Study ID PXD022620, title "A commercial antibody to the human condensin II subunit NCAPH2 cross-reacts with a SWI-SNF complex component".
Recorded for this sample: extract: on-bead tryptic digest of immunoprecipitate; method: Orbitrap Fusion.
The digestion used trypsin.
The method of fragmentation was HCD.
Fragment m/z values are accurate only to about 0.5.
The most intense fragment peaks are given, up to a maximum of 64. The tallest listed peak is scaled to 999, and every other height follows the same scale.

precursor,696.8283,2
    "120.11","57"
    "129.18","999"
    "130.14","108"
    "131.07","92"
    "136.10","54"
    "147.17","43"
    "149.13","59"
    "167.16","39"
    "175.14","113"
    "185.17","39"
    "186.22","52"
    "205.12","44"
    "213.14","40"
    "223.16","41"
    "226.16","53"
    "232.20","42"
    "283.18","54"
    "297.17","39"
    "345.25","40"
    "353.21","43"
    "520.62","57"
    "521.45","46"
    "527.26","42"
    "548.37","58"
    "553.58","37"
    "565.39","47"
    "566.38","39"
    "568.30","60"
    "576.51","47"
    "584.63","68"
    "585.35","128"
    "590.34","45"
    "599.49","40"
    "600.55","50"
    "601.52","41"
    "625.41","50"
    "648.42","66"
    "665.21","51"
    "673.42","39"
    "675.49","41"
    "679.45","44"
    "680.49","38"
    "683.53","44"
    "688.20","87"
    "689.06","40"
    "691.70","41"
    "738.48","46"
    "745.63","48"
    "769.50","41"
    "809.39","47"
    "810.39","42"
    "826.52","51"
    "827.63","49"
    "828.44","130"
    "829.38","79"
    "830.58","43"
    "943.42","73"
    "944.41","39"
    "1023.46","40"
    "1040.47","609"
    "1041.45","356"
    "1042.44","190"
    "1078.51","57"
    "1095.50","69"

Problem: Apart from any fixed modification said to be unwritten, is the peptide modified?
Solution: Yes. Present: cyclisation to pyroglutamate on the N-terminus.

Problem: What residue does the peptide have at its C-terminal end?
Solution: Arginine (R)

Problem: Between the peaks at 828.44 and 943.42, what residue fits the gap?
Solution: The residue mass of aspartate (D) is 115.03, which matches the gap of 114.98.

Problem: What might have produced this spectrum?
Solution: (pyro)-QIKPDMETYER
Posterior probability: 0.99

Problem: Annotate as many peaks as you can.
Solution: 1040.47 -> y8, 1041.45 -> y8 M+1, 828.44 -> y6, 175.14 -> y1, 688.20 -> parent-H2O++, 829.38 -> y6 M+1, 943.42 -> y7, 568.30 -> y4, 548.37 -> b5-NH3, 136.10 -> imm Y, 565.39 -> b5, 353.21 -> b3, 1023.46 -> y8-NH3, 944.41 -> y7 M+1

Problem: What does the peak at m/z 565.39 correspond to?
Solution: Ion: b5. m/z: 565.39. Corresponds to the first 5 residues (QIKPD), charge 1+.

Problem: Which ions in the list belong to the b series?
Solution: b3 and b5.